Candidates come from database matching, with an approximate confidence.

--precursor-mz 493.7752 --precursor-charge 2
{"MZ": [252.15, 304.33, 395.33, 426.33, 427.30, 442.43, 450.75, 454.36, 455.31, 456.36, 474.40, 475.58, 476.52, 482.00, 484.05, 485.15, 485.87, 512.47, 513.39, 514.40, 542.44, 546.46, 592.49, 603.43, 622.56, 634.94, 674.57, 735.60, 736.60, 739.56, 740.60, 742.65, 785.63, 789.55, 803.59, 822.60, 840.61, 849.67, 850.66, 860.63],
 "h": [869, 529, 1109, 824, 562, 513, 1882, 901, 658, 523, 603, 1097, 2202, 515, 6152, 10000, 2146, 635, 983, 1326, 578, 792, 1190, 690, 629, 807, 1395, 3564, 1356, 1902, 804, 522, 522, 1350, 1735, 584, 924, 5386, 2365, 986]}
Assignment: HNLQVFTK (confidence 99%)
Modifications: none | Theoretical neutral mass: 985.5345 Da | Explained intensity: 53% | Bond coverage: 6 of 7 | Protein: Uncharacterized protein (SELMODRAFT_428388, D8T2M9) | Residues: 15-22 | Organism: Selaginella moellendorffii | Residues the ladder does not order: Q4-V5
Explained peaks: 395.33 [y3 +FTK], 622.56 [y5 +QV], 735.60 [y6 +L], 849.67 [y7 +N], 252.15 [b2 +HN], 592.49 [b5 +LQV], 739.56 [b6 +F], 840.61 [b7 +T], 822.60 [b7-H2O], 476.52 [y4-H2O or b4-NH3], 485.15 [p-H2O^2], 736.60 [y6 13C], 740.60 [b6 13C], 850.66 [y7 13C]

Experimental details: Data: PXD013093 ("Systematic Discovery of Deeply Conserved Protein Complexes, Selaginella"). Taxon: Selaginella moellendorffii. Native extract in Tris/NaCl/NP40 buffer; SEC or triple-column ion exchange (PolyWax, PolyWax, PolyCAT) HPLC fractionation; SP3 or ultrafiltration buffer exchange, reduction/alkylation, trypsin digest, C18 desalting; 75 min data-dependent LC-MS/MS on Orbitrap Fusion/Lumos. Experimental condition: run type: fraction series; material: green tissue; extract: native protein extract, size exclusion chromatography; fraction: SEC fraction 06. Proteins were subjected to digestion with trypsin. Instrument | Orbitrap Fusion Lumos. The fragment scans are low resolution (about ±0.5 m/z).